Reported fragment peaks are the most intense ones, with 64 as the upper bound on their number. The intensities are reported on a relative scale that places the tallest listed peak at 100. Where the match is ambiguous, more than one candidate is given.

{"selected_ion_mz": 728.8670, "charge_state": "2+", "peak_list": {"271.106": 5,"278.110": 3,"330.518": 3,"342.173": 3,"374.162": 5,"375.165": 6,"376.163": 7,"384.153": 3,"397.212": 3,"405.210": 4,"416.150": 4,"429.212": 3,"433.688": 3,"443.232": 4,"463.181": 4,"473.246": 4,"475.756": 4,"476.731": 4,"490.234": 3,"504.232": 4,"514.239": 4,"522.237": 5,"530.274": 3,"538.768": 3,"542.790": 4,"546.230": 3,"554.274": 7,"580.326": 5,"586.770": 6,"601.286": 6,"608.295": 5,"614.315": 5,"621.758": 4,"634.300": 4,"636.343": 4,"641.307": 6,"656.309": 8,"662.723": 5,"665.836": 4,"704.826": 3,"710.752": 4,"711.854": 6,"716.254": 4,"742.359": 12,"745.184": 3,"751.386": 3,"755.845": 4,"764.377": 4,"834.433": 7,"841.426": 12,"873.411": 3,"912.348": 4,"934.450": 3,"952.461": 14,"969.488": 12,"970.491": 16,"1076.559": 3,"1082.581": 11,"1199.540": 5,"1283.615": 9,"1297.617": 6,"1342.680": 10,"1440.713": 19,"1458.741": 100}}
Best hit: NPYIQVTSHQNR (secure)
Modifications: none
Precursor error: -1.7 ppm
Cleavages seen: 7 of 11
Taxon: Mus musculus
Observed mass: 1455.719 Da
Order not shown by the fragments: P2-Y3, H9-R12
Peak annotations: 554.274 y4+ | 641.307 y5+ +S | 742.359 y6+ +T | 841.426 y7+ +V | 969.488 y8+ +Q | 1082.581 y9+ +I | 1342.680 y11+ +PY | 375.165 b3+ +NPY | 952.461 y8-NH3+ | 476.731 y8-NH3++ | 614.315 y10-H2O++ | 405.210 int YIQ

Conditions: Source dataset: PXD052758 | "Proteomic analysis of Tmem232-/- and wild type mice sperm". Sample source (organism): Mus musculus. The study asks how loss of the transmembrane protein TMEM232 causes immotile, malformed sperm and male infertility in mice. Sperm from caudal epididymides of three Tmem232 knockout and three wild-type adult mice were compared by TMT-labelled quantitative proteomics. Recorded for this sample: material: sperm from caudal epididymis; time: 8 weeks old; multiplexed genotypes: Tmem232 knockout and wild type. Proteins were cut into peptides with trypsin. The peptides were measured on timsTOF Pro. Charge deconvolution was applied to those fragments whose charge was readable.